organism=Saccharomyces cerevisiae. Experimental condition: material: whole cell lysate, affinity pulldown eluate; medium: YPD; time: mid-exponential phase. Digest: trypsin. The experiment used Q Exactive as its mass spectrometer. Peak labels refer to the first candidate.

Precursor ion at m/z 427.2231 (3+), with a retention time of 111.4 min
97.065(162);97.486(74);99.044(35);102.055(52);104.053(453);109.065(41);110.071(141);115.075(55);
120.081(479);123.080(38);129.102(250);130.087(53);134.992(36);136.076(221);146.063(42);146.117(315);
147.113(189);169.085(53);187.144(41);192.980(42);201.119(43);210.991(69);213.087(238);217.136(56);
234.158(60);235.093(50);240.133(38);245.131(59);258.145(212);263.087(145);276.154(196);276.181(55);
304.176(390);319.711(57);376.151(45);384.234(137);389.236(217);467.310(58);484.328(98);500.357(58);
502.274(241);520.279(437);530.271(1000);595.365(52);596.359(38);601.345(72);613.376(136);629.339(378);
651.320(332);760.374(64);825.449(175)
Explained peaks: y1 +K = 147.113 | y2 +E = 276.154 | y3 +L = 389.236 | y4 +M = 520.279 | y5 +M = 651.320 | b2 +RF = 304.176 | b3 2+ +P = 201.119 | b4 +E = 530.271 | b5 +V = 629.339 | b6 +M = 760.374 | y1-H2O = 129.102 | y1-NH3 = 130.087 | y2-H2O = 258.145 | a2 = 276.181 | a4 = 502.274 | a5 = 601.345 | internal ML-CO = 217.136 | internal MM-CO = 235.093 | internal ML = 245.131 | internal MM = 263.087 | immonium E = 102.055 | immonium M = 104.053 | immonium F = 120.081
Possible identities:
  RFPEVMMLEK (confidence 99%)
Mods: none; Formula: C57H94N14O15S2; Calculated monoisotopic mass: 1278.6465 Da; Intensity explained: 68%; Bonds covered: 8 of 9; Neutral mass: 1278.647 Da; Residues whose order the peaks leave open: R1-F2